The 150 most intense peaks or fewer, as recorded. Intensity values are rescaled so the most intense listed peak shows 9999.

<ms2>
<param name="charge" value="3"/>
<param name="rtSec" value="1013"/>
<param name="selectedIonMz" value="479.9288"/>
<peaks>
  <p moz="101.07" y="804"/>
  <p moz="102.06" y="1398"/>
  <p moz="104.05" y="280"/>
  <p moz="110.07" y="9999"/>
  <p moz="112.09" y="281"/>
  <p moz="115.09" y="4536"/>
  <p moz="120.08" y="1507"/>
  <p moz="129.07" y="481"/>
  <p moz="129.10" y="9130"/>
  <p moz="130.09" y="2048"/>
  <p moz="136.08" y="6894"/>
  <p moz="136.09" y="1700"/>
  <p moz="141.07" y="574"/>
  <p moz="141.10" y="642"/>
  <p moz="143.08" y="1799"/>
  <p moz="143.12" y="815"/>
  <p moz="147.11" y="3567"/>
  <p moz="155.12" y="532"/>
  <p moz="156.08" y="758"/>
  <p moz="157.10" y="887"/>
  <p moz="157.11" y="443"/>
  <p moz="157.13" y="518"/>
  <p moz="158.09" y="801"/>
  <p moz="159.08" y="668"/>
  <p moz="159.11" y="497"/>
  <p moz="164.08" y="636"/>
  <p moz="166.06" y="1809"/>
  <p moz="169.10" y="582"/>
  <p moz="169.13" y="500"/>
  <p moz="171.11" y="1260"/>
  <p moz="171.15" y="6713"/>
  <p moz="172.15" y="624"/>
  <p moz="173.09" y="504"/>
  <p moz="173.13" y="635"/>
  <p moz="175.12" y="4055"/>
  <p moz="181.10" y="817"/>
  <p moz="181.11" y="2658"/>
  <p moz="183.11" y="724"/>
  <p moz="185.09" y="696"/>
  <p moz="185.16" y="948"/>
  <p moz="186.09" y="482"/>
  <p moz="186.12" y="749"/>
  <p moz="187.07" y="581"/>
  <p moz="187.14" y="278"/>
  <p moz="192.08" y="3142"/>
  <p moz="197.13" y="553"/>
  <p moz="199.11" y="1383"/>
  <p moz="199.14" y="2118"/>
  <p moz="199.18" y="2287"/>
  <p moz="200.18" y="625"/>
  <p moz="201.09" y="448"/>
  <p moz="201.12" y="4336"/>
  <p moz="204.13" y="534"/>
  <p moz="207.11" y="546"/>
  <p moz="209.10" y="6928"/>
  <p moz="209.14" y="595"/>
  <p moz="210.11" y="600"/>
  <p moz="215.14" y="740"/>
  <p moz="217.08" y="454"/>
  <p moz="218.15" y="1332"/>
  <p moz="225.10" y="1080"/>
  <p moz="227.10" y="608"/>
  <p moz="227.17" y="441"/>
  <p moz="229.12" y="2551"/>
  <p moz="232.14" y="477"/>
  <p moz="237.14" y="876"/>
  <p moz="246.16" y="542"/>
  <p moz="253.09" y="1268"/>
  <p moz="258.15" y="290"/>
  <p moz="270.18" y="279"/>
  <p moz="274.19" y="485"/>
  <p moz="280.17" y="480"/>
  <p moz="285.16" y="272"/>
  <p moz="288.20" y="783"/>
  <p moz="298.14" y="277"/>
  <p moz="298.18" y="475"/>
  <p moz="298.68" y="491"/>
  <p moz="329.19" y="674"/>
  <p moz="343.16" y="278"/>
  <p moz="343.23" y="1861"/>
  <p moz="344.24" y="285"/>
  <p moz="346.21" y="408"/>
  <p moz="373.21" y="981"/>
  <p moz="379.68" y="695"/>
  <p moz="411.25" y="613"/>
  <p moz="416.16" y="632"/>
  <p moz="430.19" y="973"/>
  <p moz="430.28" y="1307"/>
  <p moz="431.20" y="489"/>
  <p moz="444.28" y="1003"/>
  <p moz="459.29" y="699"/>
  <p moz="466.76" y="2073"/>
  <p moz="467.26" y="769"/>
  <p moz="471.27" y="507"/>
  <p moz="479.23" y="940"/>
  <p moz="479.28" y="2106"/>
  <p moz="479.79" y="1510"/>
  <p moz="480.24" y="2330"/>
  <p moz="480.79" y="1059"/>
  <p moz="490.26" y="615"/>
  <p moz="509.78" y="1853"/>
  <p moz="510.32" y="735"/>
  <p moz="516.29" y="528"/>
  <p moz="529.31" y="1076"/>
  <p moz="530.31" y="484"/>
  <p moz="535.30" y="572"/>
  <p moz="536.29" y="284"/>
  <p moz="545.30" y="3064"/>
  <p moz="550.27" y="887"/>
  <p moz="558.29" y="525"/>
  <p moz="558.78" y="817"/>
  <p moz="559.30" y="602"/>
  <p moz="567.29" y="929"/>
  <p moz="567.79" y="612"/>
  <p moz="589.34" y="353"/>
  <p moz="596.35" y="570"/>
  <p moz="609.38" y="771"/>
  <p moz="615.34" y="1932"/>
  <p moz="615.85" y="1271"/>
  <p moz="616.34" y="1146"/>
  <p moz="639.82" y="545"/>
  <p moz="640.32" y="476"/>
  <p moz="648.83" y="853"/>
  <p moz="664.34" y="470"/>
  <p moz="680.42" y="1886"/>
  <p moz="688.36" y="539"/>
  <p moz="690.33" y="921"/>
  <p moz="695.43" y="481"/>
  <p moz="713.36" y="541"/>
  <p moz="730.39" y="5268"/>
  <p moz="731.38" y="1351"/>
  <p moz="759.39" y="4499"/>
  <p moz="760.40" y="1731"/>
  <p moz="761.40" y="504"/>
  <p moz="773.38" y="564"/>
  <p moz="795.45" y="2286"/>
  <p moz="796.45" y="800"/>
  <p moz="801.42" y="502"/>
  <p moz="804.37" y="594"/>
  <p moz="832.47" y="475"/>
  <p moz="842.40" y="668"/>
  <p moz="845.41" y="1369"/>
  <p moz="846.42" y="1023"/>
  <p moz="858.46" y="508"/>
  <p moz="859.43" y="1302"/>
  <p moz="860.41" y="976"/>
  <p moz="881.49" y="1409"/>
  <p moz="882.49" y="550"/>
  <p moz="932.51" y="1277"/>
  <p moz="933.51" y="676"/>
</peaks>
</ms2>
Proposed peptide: AHPTVHDAVVHVR, 99%
Modified residues: none
Elemental formula: C63H100N22O17
Precursor error: +0.6 ppm
Share of listed intensity explained: 24%
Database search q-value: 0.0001
Source protein: Non-ribosomal peptide synthetase/polyketide synthase (MXAN_3779, Q1D5W2)
Peak annotations:
  110.07 H immonium
  112.09 R-NH3 immonium
  157.11 y1-H2O
  158.09 y1-NH3
  175.12 y1
  181.11 a2
  209.10 b2
  210.11 b2 iso1
  274.19 y2
  280.17 PTV-H2O internal
  298.18 PTV internal
  379.68 b7²⁺
  411.25 y3
  466.76 y8²⁺
  467.26 y8²⁺ iso1
  510.32 y4
  516.29 y9²⁺
  550.27 PTVHD internal
  609.38 y5
  615.34 y11²⁺
  615.85 y11²⁺ iso1
  616.34 y11²⁺ iso2
  680.42 y6
  795.45 y7
  796.45 y7 iso1
  932.51 y8
  933.51 y8 iso1
Probable second peptide in the scan: VVAEDTPVK (2+), giving y1 147.11, b2 199.14, b3 270.18, y3 343.23, y4 444.28, y6 688.36, y7 759.39, y8 858.46

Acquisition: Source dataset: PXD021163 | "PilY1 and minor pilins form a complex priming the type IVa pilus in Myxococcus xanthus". The sample was prepared from Myxococcus xanthus DK 1622. Sample details: strain: DK1622 derivative. Proteins were subjected to digestion with trypsin. The instrument was Q Exactive.